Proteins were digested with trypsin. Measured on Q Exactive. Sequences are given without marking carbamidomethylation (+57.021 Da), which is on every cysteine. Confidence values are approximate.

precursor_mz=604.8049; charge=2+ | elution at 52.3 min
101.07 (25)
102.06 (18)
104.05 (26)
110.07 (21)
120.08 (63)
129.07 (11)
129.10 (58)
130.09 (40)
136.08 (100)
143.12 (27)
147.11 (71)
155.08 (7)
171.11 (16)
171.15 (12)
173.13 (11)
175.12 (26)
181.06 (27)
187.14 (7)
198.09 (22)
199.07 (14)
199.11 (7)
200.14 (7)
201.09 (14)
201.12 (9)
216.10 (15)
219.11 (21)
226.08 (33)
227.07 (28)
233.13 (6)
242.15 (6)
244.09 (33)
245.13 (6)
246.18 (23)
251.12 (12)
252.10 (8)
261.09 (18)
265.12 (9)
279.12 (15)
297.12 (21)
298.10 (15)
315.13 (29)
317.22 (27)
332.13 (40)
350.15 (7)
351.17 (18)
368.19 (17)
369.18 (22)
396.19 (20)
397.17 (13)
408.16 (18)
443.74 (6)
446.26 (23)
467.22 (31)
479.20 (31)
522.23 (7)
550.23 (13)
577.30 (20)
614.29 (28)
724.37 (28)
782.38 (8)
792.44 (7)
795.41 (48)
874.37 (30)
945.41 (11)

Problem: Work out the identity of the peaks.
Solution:
101.07: a(1)
102.06: immonium E
104.05: immonium M
120.08: immonium F
129.10: y(1)-H2O
130.09: y(1)-NH3
143.12: internal-AV-CO
147.11: y(1)
171.11: internal-AV
201.09: internal-EA
216.10: a(2)
219.11: internal-AF
226.08: b(2)-H2O
227.07: b(2)-NH3
242.15: internal-AVA
244.09: b(2)
246.18: y(2)
251.12: internal-FM-CO
261.09: internal-ME
279.12: internal-FM
297.12: b(3)-H2O
298.10: b(3)-NH3
315.13: b(3)
317.22: y(3)
350.15: internal-AFM
396.19: b(4)-H2O
397.17: b(4)-NH3
408.16: internal-FME
446.26: y(4)
467.22: b(5)-H2O
479.20: internal-AFME
577.30: y(5)
614.29: b(6)-H2O
724.37: y(6)
795.41: y(7)
874.37: b(8)-H2O
945.41: b(9)-H2O

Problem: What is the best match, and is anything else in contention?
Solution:
  QDAVAFMEAVK | 99%